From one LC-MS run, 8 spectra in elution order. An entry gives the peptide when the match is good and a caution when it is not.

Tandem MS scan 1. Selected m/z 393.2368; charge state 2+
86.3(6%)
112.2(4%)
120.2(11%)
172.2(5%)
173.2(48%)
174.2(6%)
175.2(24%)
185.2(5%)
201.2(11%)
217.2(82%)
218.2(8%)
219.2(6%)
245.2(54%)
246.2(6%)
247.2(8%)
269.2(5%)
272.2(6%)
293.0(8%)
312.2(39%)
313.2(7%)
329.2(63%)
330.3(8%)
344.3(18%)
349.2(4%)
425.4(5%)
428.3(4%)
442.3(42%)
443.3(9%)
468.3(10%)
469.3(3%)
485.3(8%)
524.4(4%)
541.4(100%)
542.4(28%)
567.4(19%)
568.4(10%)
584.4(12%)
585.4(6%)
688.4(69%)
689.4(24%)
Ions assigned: 175.2 y1 | 329.2 y3 | 442.3 y4 | 541.4 y5 | 688.4 y6 | 245.2 b2 | 344.3 b3 | 312.2 y3-17 | 425.4 y4-17 | 524.4 y5-17 | 217.2 a2 | 86.3 imm L/I | 120.2 imm F | 443.3 y4 iso1 | 542.4 y5 iso1 | 689.4 y6 iso1
Possible peptides: {"PFVIPGR": 0.85}
Formula: C38H60N10O8
Mass error: -0.7 ppm
Cleavages seen: 5 of 6

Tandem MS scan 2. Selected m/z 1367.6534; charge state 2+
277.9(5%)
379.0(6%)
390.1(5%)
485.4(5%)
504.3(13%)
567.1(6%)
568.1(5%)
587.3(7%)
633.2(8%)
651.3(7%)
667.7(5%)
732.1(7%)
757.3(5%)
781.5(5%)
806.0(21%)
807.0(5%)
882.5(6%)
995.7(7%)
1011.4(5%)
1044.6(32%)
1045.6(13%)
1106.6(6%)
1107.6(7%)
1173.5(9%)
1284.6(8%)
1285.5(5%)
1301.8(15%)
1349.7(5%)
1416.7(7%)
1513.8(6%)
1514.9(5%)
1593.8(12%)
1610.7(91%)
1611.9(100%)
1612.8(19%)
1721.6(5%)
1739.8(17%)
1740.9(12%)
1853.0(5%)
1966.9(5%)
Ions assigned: 504.3 y4 | 633.2 y5 | 1044.6 y9 | 1173.5 y10 | 1513.8 y13 | 757.3 y13^2 | 1610.7 y14 | 806.0 y14^2 | 1739.8 y15 | 1853.0 y16 | 1966.9 y17 | 882.5 b8 | 995.7 b9 | 1284.6 y11-17 | 1593.8 y14-17 | 587.3 b6-18 | 1106.6 b10-18 | 1107.6 b10-17 | 1301.8 y11 or b12-17 | 1045.6 y9 iso1 | 1285.5 y11-17 iso1 | 1514.9 y13 iso1 | 1611.9 y14 iso1 | 1740.9 y15 iso1
Possible peptides: {"TLLGYGYNIEPPDQEPSQVENQSR": 0.99}
Formula: C118H180N32O43
Mass error: +1.5 ppm
Cleavages seen: 9 of 23
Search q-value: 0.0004
Protein: Ryanodine receptor 1 (RYR1, P21817)
Position in protein: 1044-1067

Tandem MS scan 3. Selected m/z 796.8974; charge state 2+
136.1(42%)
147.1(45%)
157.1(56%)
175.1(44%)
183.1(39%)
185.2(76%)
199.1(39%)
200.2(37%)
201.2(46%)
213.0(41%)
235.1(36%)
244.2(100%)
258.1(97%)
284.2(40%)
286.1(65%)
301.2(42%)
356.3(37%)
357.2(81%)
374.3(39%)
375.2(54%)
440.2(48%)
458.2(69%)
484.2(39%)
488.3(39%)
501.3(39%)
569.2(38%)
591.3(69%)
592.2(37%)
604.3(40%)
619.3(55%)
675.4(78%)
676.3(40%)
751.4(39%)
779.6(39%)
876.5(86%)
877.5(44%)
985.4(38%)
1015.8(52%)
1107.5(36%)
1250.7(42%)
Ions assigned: no assignments
Possible peptides: no reliable match

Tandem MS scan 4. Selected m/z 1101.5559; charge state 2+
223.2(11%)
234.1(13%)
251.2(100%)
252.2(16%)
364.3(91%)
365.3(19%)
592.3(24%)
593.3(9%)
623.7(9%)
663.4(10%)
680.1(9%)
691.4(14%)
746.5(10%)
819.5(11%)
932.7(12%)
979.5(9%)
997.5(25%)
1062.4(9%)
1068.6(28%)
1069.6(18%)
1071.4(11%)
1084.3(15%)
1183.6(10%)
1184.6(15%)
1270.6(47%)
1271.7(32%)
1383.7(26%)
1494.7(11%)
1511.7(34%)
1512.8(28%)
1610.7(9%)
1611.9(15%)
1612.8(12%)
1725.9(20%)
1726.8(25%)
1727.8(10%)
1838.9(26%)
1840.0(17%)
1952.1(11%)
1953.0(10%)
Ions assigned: 997.5 y8 | 1068.6 y9 | 1183.6 y10 | 1270.6 y11 | 1383.7 y12 | 1511.7 y13 | 1610.7 y14 | 1725.9 y15 | 1838.9 y16 | 1952.1 y17 | 251.2 b2 | 364.3 b3 | 592.3 b5 | 691.4 b6 | 819.5 b7 | 932.7 b8 | 979.5 y8-18 | 1494.7 y13-17 | 234.1 b2-17 | 223.2 a2 | 663.4 a6 | 365.3 b3 iso1 | 593.3 b5 iso1 | 1069.6 y9 iso1 | 1271.7 y11 iso1 | 1512.8 y13 iso1 | 1726.8 y15 iso1 | 1840.0 y16 iso1 | 1953.0 y17 iso1
Possible peptides: {"LHIIDVQLSDAGEYTC(+57.02)VLR": 0.90}
Formula: C96H156N26O31S
Mass error: -8.1 ppm
Cleavages seen: 10 of 18
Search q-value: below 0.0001
Protein: Titin (TTN, Q8WZ42)
Position in protein: 12102-12120

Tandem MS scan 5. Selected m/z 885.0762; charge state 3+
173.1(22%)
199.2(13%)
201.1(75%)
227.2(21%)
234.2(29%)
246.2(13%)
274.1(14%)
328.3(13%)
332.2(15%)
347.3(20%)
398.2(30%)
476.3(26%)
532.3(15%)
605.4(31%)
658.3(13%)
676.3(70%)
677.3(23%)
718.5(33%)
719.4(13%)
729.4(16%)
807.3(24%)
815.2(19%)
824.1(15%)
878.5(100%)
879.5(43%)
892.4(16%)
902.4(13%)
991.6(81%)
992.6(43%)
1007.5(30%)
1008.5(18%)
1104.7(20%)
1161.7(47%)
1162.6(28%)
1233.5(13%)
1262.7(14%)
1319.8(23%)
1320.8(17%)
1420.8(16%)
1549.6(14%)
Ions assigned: 234.2 y2 | 347.3 y3 | 476.3 y4 | 605.4 y5 | 718.5 y6 | 878.5 y7 | 991.6 y8 | 1104.7 y9 | 1161.7 y10 | 1262.7 y11 | 1319.8 y12 | 1420.8 y13 | 824.1 y15^2 | 201.1 b2 | 332.2 b3 | 729.4 b7 | 892.4 b8 | 1007.5 b9 | 1233.5 b11 | 1549.6 b15 | 815.2 y15-18^2 | 173.1 a2 | 719.4 y6 iso1 | 879.5 y7 iso1 | 992.6 y8 iso1 | 1008.5 b9 iso1 | 1162.6 y10 iso1 | 1320.8 y12 iso1
Possible peptides: {"AEMPDGQYDPETGTGLLC(+57.02)IEELSK": 0.99}
Formula: C112H177N27O43S2
Mass error: +5.0 ppm
Cleavages seen: 17 of 23
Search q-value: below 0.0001
Protein: Myomesin-3 (MYOM3, Q5VTT5)
Position in protein: 1158-1181

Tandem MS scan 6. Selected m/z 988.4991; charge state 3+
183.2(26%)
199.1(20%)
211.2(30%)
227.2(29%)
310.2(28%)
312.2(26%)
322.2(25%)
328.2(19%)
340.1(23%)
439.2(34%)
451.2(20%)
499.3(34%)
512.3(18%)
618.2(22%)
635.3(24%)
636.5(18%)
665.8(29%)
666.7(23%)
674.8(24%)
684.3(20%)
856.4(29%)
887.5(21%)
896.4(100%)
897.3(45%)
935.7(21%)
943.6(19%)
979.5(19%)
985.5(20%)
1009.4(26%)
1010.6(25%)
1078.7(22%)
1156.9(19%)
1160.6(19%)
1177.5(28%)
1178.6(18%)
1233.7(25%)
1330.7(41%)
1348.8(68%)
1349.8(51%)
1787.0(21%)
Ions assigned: no assignments
Possible peptides: unidentified

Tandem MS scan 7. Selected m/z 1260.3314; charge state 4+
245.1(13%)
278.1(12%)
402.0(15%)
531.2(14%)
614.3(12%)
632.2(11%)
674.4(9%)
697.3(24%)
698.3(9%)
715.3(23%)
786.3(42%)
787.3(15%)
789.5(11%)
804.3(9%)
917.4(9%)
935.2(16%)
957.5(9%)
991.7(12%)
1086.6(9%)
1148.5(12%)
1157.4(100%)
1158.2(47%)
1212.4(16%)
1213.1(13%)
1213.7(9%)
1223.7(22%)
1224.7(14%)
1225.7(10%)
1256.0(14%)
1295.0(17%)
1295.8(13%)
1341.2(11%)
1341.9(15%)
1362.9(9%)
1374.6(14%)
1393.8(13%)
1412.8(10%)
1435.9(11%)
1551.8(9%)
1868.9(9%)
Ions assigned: no assignments
Possible peptides: no reliable match

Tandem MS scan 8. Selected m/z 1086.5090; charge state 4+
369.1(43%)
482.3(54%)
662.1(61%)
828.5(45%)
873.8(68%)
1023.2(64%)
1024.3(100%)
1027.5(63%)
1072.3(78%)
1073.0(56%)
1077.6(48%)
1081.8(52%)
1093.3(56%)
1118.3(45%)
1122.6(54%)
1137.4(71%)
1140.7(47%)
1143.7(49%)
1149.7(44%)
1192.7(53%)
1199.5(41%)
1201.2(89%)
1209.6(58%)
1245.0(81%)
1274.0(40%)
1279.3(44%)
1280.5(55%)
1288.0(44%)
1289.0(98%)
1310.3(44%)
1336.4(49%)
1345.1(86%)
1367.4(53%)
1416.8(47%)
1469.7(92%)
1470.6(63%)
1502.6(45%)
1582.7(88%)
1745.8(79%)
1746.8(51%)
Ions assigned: 1093.3 y9 | 1582.7 y13 | 1745.8 y14 | 1137.4 y19^2 | 1201.2 y20^2 | 1245.0 y21^2 | 1288.0 y22^2 | 1345.1 y23^2 | 1502.6 y26^2 | 1027.5 b10 | 1140.7 b11 | 482.3 b5-18 | 1122.6 b11-18 | 1209.6 b12-18 | 1469.7 b14 or y12 | 1746.8 y14 iso1
Possible peptides: {"ELGSIDGVQQISLEDALSSQEVEVAYIC(+57.02)SESSSHEDYIR": 0.90}
Formula: C183H288N48O72S
Mass error: -0.0 ppm
Cleavages seen: 11 of 38
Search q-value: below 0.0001
Protein: Biliverdin reductase A (BLVRA, P53004)
Position in protein: 47-85

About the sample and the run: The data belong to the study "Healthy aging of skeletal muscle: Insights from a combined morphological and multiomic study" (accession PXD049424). Material from Homo sapiens was analysed. Sample conditions: material: skeletal muscle biopsy; clinical group: healthy (no neuromuscular disorder); extract: whole tissue protein lysate, tryptic digest. Enzyme: trypsin. Instrument and fragmentation method: Orbitrap Fusion Lumos, HCD. The fragment scans are low resolution (about ±0.5 m/z).